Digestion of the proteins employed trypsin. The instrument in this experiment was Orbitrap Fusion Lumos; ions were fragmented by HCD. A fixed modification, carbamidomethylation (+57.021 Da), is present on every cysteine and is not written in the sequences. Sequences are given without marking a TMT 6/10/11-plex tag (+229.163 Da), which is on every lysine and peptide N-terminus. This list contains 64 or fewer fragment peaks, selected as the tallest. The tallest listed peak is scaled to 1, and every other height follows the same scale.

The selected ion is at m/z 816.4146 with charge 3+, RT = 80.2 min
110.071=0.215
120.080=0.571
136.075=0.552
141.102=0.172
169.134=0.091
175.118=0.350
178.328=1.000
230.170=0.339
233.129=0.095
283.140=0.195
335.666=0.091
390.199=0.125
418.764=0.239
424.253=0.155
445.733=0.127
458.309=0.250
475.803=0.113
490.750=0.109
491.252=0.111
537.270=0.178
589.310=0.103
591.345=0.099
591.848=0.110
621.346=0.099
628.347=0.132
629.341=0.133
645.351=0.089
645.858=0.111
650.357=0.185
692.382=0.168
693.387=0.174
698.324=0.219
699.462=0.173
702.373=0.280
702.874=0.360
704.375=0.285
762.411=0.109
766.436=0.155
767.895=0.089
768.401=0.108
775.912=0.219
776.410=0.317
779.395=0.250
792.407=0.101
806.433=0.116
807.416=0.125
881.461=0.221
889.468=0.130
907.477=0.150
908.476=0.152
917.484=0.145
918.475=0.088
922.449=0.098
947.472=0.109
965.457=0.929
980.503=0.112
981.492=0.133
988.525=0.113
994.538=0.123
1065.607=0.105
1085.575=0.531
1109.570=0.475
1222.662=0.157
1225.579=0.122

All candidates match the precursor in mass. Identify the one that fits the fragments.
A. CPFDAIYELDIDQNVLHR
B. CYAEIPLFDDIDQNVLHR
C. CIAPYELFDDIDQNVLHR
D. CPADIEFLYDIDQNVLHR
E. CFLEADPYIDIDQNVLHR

E: CFLEADPYIDIDQNVLHR.

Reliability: 99%
Assignments:
175.118,y1
766.436,y6
881.461,y7
994.538,y8
1109.570,y9
1222.662,y10
390.199,b1
537.270,b2
650.357,b3
779.395,b4
965.457,b6
1225.579,b8
621.346,y5-NH3
947.472,y16-NH3^2
110.071,immonium H
120.080,immonium F
136.075,immonium Y
230.170,intact tag